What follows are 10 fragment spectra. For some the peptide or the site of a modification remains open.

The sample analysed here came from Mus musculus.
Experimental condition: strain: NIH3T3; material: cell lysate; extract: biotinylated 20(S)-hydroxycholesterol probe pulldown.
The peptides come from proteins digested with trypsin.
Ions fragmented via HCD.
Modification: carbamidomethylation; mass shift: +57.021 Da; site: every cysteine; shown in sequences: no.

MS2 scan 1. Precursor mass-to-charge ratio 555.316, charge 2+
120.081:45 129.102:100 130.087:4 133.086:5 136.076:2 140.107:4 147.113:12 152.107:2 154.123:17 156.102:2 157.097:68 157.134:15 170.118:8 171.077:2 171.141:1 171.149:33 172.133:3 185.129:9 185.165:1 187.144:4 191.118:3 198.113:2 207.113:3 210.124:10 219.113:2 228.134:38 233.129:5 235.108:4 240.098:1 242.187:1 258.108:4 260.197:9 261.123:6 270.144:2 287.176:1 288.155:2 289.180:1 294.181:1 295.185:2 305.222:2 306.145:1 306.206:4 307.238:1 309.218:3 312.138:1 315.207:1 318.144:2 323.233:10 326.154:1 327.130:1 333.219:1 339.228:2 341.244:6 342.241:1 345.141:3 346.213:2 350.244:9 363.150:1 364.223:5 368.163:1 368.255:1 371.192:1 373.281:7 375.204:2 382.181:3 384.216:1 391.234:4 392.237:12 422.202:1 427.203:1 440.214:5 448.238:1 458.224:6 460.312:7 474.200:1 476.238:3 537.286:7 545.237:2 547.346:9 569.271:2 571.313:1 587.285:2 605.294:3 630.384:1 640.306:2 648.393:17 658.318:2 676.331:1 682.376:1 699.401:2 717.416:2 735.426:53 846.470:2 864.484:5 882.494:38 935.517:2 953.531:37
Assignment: (+43.01)-IAFSTSSLLK [high, 85%]
Mods: carbamylation on the N-terminus
Matched intensity: 65%
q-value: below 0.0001
Matched peaks:
imm(F): 120.081
a1: 129.102
y1-NH3: 130.087
y1: 147.113
b1: 157.097
internal AF-CO: 191.118
internal FS-CO: 207.113
b2-H2O: 210.124
internal AF: 219.113
b2: 228.134
internal FS: 235.108
y2-H2O: 242.187
y2: 260.197
internal SSL-H2O: 270.144
internal SSL: 288.155
internal AFS: 306.145
internal STSS: 363.150
y3: 373.281
b3: 375.204
y4: 460.312
y5: 547.346
y6-H2O: 630.384
y6: 648.393
y7-H2O: 717.416
y7: 735.426
y8-H2O: 864.484
y8: 882.494
y9-H2O: 935.517
y9: 953.531

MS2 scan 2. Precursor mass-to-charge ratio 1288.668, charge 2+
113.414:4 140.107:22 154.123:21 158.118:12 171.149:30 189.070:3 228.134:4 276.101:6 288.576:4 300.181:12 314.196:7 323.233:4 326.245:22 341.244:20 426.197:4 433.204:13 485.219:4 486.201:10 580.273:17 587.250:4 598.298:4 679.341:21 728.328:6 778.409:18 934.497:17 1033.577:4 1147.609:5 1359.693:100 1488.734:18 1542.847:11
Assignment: SSGLKGMSLNLEPDNVGVVVFGNDK [high, 90%]
Mods: none
Matched intensity: 54%
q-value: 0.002
Peptide ends: one end was not made by the enzyme
Matched peaks:
internal GM: 189.070
internal LN: 228.134
internal GMS: 276.101
internal PDNV: 426.197
y4: 433.204
y5: 580.273
y6: 679.341
y7: 778.409
y9: 934.497
y10: 1033.577
y11: 1147.609
y13: 1359.693
y14: 1488.734

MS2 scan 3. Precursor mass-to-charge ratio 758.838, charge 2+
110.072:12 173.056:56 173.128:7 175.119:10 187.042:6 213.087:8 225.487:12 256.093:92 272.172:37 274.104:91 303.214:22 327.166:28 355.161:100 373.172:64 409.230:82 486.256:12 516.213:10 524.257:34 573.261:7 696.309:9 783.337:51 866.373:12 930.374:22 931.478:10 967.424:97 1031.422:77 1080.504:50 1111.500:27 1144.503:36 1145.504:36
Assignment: (+43.01)-ETVITM(+15.99)SGDDHPR [high, 90%]
Mods: carbamylation on the N-terminus and oxidation on M6
Matched intensity: 89%
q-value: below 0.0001
Matched peaks:
imm(H): 110.072
b1: 173.056
y1: 175.119
b2-H2O: 256.093
y2: 272.172
b2: 274.104
b3-H2O: 355.161
b3: 373.172
y3: 409.230
b4: 486.256
y9++: 516.213
y4: 524.257
y6: 696.309
y7: 783.337
y8-CH4SO: 866.373
y8: 930.374
y9-CH4SO: 967.424
y9: 1031.422
y10-CH4SO: 1080.504
y10: 1144.503
y10 M+1: 1145.504

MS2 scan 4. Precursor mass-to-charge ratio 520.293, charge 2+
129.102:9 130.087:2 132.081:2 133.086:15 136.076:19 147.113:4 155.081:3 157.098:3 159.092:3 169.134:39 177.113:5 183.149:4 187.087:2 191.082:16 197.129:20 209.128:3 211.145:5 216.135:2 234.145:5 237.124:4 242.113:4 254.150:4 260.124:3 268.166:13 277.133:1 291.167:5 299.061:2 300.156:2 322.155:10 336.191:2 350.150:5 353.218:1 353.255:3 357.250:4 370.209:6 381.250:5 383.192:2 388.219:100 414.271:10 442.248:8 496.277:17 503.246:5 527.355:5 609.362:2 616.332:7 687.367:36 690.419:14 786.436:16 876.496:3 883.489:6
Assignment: (+43.01)-LPVALDPGSK [high, 85%]
Mods: carbamylation on the N-terminus
Matched intensity: 70%
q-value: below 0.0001
Matched peaks:
a1: 129.102
y1-NH3: 130.087
y1: 147.113
internal PG: 155.081
b1: 157.098
internal PV-CO: 169.134
internal PV: 197.129
y2-H2O: 216.135
y2: 234.145
internal PGS: 242.113
b2: 254.150
internal PVA: 268.166
y3: 291.167
y6-NH3++: 300.156
b3: 353.218
y4-H2O: 370.209
internal PVAL: 381.250
internal LDPG: 383.192
y4: 388.219
y9++: 442.248
internal PVALD: 496.277
y5: 503.246
y6: 616.332
y7: 687.367
y8: 786.436
y9: 883.489

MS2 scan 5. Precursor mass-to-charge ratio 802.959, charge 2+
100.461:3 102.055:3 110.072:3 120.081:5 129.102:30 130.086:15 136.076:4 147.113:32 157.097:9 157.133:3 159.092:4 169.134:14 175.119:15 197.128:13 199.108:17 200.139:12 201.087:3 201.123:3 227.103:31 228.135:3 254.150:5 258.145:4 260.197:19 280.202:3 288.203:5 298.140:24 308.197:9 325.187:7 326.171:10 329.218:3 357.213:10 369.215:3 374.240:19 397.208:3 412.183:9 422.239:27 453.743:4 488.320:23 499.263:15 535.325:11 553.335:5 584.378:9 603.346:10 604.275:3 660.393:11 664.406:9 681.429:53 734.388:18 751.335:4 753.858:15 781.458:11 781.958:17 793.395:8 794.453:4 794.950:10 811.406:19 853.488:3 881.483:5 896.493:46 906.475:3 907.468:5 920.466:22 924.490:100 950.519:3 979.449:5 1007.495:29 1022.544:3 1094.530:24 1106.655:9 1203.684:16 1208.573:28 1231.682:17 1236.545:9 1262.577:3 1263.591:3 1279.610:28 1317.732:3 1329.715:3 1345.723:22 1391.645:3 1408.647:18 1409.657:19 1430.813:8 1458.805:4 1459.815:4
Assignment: (+43.01)-IEGRPGASLPPLNLK [high, 85%]
Mods: carbamylation on the N-terminus
Matched intensity: 54%
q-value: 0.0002
Matched peaks:
imm(E): 102.055
a1: 129.102
y1-NH3: 130.086
y1: 147.113
b1: 157.097
internal LN-CO: 200.139
internal SL: 201.123
internal LN: 228.135
a2: 258.145
y2: 260.197
internal LPP: 308.197
internal PLN: 325.187
y3-NH3: 357.213
internal ASLP: 369.215
y3: 374.240
internal PPLN: 422.239
b9-H2O++: 453.743
b4: 499.263
internal PPLNL: 535.325
y5: 584.378
y13++: 660.393
y6-NH3: 664.406
y6: 681.429
b8-H2O: 793.395
prec-NH3++: 794.453
b8: 811.406
a9: 896.493
b9-H2O: 906.475
b9-NH3: 907.468
b9: 924.490
y11: 1106.655
a12: 1203.684
b12: 1231.682
a13: 1317.732
b13: 1345.723
y14-H2O: 1430.813
b14: 1458.805
b14 M+1: 1459.815

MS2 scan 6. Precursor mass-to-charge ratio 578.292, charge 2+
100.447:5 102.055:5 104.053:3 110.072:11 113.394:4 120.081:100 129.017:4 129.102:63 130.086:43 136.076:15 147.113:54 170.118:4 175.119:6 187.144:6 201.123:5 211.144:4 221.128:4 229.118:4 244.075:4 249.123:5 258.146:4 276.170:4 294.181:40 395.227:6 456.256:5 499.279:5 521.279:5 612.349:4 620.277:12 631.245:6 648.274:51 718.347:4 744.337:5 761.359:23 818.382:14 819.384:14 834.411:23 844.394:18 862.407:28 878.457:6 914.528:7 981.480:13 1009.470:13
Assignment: (+43.01)-DRGFELTFK [moderate, 80%]
Matched peaks:
imm(E): 102.055
imm(F): 120.081
y1-H2O: 129.102
y1-NH3: 130.086
y1: 147.113
internal TF-CO: 221.128
internal TF: 249.123
y2-H2O: 276.170
y2: 294.181
y3: 395.227
y8++: 499.279
a5: 620.277
b5-NH3: 631.245
b5: 648.274
b6-NH3: 744.337
b6: 761.359
a7: 834.411
b7-H2O: 844.394
b7: 862.407
a8: 981.480
b8: 1009.470

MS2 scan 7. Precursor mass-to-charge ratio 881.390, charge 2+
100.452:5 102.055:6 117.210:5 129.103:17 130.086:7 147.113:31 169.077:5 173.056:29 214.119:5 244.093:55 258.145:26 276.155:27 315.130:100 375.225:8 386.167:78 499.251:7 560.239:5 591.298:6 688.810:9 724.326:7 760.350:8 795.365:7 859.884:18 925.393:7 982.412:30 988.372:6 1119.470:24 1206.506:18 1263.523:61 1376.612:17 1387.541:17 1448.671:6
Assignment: (+43.01)-EAAALGSHGSCSSEVEK [high, 90%]
Mods: carbamylation on the N-terminus
Matched intensity: 90%
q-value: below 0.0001
Matched peaks:
imm(E): 102.055
y1-H2O: 129.103
y1-NH3: 130.086
y1: 147.113
b1: 173.056
internal AAA: 214.119
b2: 244.093
y2-H2O: 258.145
y2: 276.155
b3: 315.130
y3: 375.225
b4: 386.167
b5: 499.251
y10++: 560.239
y5: 591.298
y13++: 688.810
y14++: 724.326
y16++: 795.365
y8: 925.393
y9: 982.412
y10: 1119.470
y11: 1206.506
y12: 1263.523
y13: 1376.612

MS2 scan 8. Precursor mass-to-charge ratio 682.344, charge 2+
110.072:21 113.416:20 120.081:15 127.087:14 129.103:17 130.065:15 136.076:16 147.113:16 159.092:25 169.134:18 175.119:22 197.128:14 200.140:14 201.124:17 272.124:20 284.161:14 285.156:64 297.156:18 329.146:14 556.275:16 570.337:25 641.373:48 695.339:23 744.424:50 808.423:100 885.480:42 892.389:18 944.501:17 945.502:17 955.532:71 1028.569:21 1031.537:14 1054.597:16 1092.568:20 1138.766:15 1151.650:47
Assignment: (+43.01)-DIGNIISDAM(+15.99)KK [very low, 30%]
Matched peaks:
y1-H2O: 129.103
y1: 147.113
b2: 272.124
internal IGN: 285.156
b3: 329.146
b5: 556.275
y6: 695.339
y7-CH4SO: 744.424
y7: 808.423
y10-CH4SO: 1028.569
y10: 1092.568

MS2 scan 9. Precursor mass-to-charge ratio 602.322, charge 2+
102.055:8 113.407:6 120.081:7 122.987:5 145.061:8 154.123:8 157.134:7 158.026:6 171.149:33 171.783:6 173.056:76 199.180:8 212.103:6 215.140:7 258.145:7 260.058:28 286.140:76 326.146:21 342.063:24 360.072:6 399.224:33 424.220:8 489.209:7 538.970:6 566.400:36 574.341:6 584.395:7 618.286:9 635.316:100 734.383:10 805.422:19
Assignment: (+43.01)-ELLAVPNNYK [high, 90%]
Mods: carbamylation on the N-terminus
Matched intensity: 65%
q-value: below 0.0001
Matched peaks:
imm(E): 102.055
a1: 145.061
b1: 173.056
internal PN: 212.103
a2: 258.145
b2: 286.140
internal PNN: 326.146
b3: 399.224
y3: 424.220
internal PNNY: 489.209
y5-NH3: 618.286
y5: 635.316
y6: 734.383
y7: 805.422

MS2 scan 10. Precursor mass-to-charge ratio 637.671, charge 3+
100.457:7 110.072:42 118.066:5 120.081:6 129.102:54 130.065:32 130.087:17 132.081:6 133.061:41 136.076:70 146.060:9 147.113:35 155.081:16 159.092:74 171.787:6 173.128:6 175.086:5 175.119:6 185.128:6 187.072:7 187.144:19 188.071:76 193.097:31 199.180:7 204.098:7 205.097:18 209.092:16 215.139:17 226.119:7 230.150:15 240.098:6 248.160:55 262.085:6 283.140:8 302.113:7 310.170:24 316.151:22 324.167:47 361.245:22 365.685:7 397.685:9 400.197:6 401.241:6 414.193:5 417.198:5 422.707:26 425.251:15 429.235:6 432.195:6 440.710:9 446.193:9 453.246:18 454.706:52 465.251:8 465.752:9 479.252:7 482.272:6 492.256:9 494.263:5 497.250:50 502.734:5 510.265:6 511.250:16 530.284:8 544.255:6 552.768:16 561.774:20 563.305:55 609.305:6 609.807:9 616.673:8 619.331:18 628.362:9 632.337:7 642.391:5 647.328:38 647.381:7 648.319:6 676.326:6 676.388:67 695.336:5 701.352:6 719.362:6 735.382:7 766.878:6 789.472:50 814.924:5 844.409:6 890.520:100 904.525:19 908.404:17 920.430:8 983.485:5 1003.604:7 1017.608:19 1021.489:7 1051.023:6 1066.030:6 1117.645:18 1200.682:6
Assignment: KN(-17.03)GGLGHM(+15.99)NITLLSDITK [moderate, 75%]
Matched peaks:
imm(H): 110.072
y1-H2O: 129.102
y1-NH3: 130.087
y1: 147.113
internal IT-CO: 187.144
b2-NH3: 209.092
internal IT: 215.139
b2: 226.119
y2-H2O: 230.150
y2: 248.160
internal M(+15.99)N: 262.085
b3: 283.140
internal LSD: 316.151
b7++: 324.167
y3: 361.245
b8++: 397.685
internal SDIT: 417.198
a5: 425.251
internal LLSD: 429.235
b9-NH3++: 446.193
b5: 453.246
b9++: 454.706
a6: 482.272
b6-H2O: 492.256
b10-NH3++: 502.734
b6: 510.265
b10++: 511.250
b11-H2O++: 552.768
b11++: 561.774
y5: 563.305
b12-H2O++: 609.305
b12-H2O++ M+1: 609.807
a7: 619.331
b7: 647.328
y6: 676.388
b15-H2O++: 766.878
y7: 789.472
b9-CH4SO: 844.409
y8: 890.520
b9: 908.404
y9: 1003.604
b10: 1021.489
y10: 1117.645
y11-CH4SO: 1200.682